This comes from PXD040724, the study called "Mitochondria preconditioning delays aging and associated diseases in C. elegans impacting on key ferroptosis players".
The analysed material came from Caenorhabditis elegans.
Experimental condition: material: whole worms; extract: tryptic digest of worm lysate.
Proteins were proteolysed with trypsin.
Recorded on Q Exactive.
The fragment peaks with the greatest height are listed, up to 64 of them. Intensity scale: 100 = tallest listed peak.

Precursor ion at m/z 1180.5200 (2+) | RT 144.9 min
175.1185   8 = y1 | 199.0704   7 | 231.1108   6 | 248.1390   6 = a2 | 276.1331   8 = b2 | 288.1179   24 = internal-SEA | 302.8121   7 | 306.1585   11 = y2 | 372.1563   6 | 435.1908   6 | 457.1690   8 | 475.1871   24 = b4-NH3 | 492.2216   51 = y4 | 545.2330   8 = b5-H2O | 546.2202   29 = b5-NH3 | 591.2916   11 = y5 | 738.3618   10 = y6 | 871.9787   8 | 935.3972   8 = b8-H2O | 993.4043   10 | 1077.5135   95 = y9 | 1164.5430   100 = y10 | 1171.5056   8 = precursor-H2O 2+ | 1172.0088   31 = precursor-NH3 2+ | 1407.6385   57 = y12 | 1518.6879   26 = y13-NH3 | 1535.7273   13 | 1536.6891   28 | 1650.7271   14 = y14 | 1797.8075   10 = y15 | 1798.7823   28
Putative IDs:
- QFSEAFDQGWSPNQFVGEMR (99%)
Molecular formula: C105H146N28O33S | Precursor error: -3.1 ppm | Backbone bonds with an ion: 11 of 19 | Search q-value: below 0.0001 | Protein match: ATP-citrate synthase (acly-2, P90731) | Measured neutral mass: 2359.025 Da | Order not shown by the fragments: Q1-F2, S3-A5, D7-Q8, G9-W10, P12-Q14, G17-E18